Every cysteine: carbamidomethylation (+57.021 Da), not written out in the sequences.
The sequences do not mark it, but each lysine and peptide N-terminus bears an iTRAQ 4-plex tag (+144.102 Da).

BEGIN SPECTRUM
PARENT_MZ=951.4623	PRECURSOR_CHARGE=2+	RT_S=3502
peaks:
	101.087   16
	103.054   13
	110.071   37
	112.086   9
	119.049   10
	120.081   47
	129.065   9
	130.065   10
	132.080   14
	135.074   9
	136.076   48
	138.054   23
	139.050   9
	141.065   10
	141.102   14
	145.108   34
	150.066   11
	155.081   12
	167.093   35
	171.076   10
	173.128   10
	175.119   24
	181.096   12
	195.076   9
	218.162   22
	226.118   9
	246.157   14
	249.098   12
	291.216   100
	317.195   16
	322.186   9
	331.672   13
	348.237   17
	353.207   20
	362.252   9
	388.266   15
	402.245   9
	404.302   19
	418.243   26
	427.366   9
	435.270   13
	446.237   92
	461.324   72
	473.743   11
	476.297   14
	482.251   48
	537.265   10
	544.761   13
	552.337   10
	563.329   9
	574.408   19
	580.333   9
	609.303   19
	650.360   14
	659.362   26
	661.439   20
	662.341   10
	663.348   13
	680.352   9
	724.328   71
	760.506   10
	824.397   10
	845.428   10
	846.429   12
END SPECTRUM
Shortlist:
1. TAEYDVAYGESHLFR, probability 99%
Theoretical neutral mass: 1900.9077 Da
Mass error: +1.2 ppm
Matched intensity: 40%
Bonds covered: 10 of 14
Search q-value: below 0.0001
From protein: Collagen alpha-1(VI) chain (COL6A1, P12109)
Taxon: Homo sapiens
Precursor neutral mass: 1900.910 Da
Explained peaks: 446.24 b3 | 724.33 b5 | 136.08 Y immonium | 120.08 F immonium | 110.07 H immonium | 145.11 whole tag | 418.24 a3 | 659.36 y5 | 175.12 y1 | 218.16 a1 | 609.30 b4 | 317.20 b2 | 246.16 b1 | 435.27 y3 | 845.43 y7 | 322.19 y2 | 112.09 R-17 immonium

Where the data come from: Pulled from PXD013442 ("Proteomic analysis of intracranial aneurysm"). The sample material stems from Homo sapiens. The study examines the proteomic basis of intracranial aneurysm formation, rupture and subsequent cerebral vasospasm. Pooled brain vessel tissue and serum from three patient subgroups with intracranial aneurysm and a control group without cerebrovascular disorder were compared by iTRAQ labelling, with each run holding all four groups. Conditions of this sample: material: brain vessel tissue; groups in itraq mix: control and three intracranial aneurysm subgroups (pooled). Digestion: trypsin. MS/MS on LTQ Orbitrap, fragmentation by HCD.